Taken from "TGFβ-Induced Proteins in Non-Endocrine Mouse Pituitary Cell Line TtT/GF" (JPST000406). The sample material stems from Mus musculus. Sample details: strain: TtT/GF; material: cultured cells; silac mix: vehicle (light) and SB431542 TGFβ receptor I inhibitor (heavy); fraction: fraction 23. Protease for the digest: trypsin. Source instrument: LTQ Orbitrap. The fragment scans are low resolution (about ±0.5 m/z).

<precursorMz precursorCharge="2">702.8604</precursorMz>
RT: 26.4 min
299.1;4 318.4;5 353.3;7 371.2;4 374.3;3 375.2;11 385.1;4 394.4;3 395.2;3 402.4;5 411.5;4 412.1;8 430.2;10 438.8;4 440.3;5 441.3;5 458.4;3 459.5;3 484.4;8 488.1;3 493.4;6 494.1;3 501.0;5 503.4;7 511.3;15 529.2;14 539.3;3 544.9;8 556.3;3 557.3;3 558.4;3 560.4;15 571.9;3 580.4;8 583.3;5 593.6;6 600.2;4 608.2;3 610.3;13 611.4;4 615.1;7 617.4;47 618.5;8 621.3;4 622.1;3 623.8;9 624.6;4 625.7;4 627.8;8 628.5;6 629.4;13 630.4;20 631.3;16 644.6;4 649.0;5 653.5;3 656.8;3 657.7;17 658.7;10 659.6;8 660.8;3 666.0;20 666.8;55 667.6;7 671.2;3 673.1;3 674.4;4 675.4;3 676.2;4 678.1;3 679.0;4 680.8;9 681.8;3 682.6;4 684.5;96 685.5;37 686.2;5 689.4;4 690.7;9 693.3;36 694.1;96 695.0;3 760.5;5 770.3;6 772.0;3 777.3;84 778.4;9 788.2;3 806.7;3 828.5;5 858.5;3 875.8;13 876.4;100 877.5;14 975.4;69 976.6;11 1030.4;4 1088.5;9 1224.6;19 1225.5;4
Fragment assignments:
y2	318.4
y3	375.2
y4	503.4
y5	560.4
y6	617.4
y7	777.3
y8	876.4
y9	975.4
y10	1088.5
y10^2+	544.9
y12^2+	623.8
b5	430.2
b6	529.2
b7	628.5
b13	1224.6
b4-18	299.1
b6-18	511.3
b8-18	770.3
prec-18^2+	694.1
y6 isotope	618.5
y7 isotope	778.4
y8 isotope	877.5
y9 isotope	976.6
b13 isotope	1225.5
Call: ASSALVVC[Carbamidomethyl]GGQGHR[Label:13C(6)] (very high, 99%)
Modifications: carbamidomethylation on C8 and a heavy SILAC label on R14; Molecular formula: C50[13C]6H95N21O19S; Share of listed intensity explained: 48%; Bonds covered: 11 of 13; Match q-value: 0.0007; Protein: Rho guanine nucleotide exchange factor 10 (Arhgef10, Q8C033); Taxon: Mus musculus; Neutral mass: 1403.706 Da